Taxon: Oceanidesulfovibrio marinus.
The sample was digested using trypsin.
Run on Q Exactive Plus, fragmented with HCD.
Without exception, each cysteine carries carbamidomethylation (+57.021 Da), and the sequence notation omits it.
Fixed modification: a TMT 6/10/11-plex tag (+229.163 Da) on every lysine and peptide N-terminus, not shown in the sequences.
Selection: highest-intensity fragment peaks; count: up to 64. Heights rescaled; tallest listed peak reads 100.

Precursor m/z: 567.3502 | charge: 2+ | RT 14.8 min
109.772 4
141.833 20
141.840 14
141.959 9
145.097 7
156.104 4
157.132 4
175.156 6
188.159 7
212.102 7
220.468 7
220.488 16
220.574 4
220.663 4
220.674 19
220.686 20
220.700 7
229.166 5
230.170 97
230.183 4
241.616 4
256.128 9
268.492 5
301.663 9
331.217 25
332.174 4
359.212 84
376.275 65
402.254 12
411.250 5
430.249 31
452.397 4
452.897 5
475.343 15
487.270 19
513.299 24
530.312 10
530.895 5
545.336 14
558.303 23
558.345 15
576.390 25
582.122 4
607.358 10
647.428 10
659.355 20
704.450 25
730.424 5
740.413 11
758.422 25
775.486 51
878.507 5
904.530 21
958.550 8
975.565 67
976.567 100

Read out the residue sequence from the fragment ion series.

Precursor m/z = 567.3502, charge = 2+, neutral mass = 1132.686 Da.

y ladder from the C-terminus, baseline water + proton = 19.018:
y1 376.275: +357.257 = K(+229.16)
y2 475.343: +99.068 = V
y3 576.390: +101.047 = T
y4 647.428: +71.038 = A
y5 704.450: +57.022 = G
y6 775.486: +71.036 = A
How far from the last y ion to MH+? 358.21 = E with the terminal +229.16

With a proton (1.007) as the starting point, the b ladder from the N-terminus reads:
b1 359.212: +358.205 = E with the terminal +229.16
b2 430.249: +71.037 = A
b3 487.270: +57.021 = G
b4 558.303: +71.033 = A
b5 659.355: +101.052 = T
b6 758.422: +99.067 = V
From the final b ion to the whole peptide (MH+ minus water): 357.26 = K(+229.16)

It matches EAGATVK, which is 1132.686 Da by calculation.

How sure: very strong
Fragment ions: 376.275 is y1 +K, 475.343 is y2 +V, 576.390 is y3 +T, 647.428 is y4 +A, 704.450 is y5 +G, 775.486 is y6 +A, 359.212 is b1 +E, 430.249 is b2 +A, 487.270 is b3 +G, 558.303 is b4 +A, 659.355 is b5 +T, 758.422 is b6 +V, 740.413 is b6-H2O, 331.217 is a1, 402.254 is a2, 530.312 is a4, 730.424 is a6, 558.345 is precursor-H2O 2+, 230.170 is intact tag